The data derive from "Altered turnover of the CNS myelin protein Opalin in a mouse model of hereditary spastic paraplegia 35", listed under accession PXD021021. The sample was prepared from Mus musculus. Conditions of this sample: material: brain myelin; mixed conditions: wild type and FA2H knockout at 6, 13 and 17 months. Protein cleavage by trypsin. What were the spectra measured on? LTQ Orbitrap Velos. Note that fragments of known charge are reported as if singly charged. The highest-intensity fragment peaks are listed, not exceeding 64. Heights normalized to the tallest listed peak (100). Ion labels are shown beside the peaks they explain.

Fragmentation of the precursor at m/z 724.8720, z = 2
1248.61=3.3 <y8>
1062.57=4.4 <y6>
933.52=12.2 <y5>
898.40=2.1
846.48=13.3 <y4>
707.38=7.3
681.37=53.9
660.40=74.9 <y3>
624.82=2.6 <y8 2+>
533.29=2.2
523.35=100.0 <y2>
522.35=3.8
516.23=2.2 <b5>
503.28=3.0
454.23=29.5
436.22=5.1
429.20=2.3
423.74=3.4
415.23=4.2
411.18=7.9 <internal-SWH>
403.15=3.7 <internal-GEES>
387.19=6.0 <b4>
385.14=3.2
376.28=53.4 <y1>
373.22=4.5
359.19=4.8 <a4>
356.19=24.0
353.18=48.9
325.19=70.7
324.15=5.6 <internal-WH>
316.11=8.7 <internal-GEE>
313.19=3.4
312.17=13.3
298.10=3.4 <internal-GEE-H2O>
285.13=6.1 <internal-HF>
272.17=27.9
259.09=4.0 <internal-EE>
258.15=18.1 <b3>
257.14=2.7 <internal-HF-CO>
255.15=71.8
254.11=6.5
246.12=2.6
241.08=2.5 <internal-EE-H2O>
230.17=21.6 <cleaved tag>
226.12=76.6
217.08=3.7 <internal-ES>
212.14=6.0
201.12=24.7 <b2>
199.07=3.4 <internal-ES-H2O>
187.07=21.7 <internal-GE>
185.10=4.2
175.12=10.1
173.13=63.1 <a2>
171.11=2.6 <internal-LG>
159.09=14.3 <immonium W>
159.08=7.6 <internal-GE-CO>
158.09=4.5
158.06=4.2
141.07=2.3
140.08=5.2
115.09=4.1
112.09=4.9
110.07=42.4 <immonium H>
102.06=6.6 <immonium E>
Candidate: SLGEESWHFK[TMT6plex]
ID confidence: 0.99
Modifications: a TMT 6/10/11-plex tag on K10
Mass error: -0.3 ppm
Explained intensity: 52%
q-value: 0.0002
Organism: Mus musculus
Observed mass: 1447.729 Da